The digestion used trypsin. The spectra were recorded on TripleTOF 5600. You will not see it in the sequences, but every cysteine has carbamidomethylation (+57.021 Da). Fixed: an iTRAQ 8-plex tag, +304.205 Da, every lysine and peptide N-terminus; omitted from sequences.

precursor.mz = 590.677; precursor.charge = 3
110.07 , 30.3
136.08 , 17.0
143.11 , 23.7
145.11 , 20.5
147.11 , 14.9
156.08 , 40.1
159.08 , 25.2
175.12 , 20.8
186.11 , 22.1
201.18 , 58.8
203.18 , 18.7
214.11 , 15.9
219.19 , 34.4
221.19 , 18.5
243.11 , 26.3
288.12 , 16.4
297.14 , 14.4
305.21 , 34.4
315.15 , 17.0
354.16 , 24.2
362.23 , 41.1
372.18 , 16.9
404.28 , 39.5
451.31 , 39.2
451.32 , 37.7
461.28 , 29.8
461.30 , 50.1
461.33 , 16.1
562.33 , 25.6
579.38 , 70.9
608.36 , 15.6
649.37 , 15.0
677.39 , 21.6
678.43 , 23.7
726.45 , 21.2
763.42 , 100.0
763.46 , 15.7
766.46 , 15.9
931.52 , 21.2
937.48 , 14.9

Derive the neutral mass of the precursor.
M = (m/z − 1.00728) × 3 = 1769.009 Da.

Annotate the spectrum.
451.32 -> y1+ +K; 579.38 -> y2+ +Q; 726.45 -> y3+ +F; 362.23 -> b1+ +G; 461.30 -> b2+ +V; 763.42 -> b5+ +TSN; 931.52 -> b7+ +PA; 305.21 -> cleaved tag

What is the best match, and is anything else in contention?
- GVTSNPAIFQK (99%)

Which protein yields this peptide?
Uncharacterized protein (Ahy_A04g017076, A0A445D9V9), residues 109 to 119.

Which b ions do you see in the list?
b1, b2, b5 and b7.

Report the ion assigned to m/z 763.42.
It is b5+ at m/z 763.42: the first 5 residues (GVTSN), charge 1+.